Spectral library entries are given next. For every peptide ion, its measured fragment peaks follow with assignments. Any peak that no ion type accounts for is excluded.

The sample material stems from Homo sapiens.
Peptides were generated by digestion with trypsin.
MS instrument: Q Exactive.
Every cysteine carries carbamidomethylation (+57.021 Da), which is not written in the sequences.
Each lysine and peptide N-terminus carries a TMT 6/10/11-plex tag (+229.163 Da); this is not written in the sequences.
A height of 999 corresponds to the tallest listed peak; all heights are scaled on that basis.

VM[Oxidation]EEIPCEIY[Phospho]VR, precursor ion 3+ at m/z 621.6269
-----
175.1190; 18 <y1+>
216.0421; 13 <immonium Y(ph)>
230.0961; 21 <internal PC-CO>
258.0908; 65 <internal PC>
329.2447; 28 <b1+>
387.1327; 34 <internal PCE>
476.2794; 95 <b2+>
508.7177; 357 <y7++>
541.3227; 61 <b3-CH4SO+>
605.3222; 143 <b3+>
630.2993; 143 <y4+>
670.3655; 200 <b4-CH4SO+>
734.3640; 999 <b4+>
741.3329; 145 <y5-H2O+>
783.4525; 162 <b5-CH4SO+>
819.4550; 110 <a5+>
847.4471; 746 <b5+>
1016.4264; 794 <y7+>
-----
ID confidence: 99%